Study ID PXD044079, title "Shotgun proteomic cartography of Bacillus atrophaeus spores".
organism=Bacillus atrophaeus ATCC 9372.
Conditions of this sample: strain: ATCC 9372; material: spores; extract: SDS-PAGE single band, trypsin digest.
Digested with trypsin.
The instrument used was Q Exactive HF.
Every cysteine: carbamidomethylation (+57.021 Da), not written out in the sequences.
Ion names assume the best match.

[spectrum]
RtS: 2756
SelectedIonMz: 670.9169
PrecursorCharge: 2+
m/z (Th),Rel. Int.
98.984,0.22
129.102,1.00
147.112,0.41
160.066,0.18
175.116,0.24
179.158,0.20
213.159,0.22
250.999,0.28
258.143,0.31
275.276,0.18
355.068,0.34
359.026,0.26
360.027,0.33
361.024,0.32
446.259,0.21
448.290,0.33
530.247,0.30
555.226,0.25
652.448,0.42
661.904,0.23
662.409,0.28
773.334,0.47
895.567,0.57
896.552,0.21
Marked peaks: 147.112: y1 +K | 446.259: y4 +VAE | 652.448: b6 | 895.567: b8 +KD | 448.290: b8^2 | 129.102: y1-H2O | 258.143: y2-H2O | 661.904: precursor-H2O^2 | 662.409: precursor-NH3^2
Top candidate: RLAVLVKDVAEK
Conf.: 90%
Monoisotopic mass: 1339.8187 Da | Intensity explained: 48% | Bonds covered: 3 of 11 | Organism: Bacillus atrophaeus | Order not shown by the fragments: R1-V6, K7-D8, V9-E11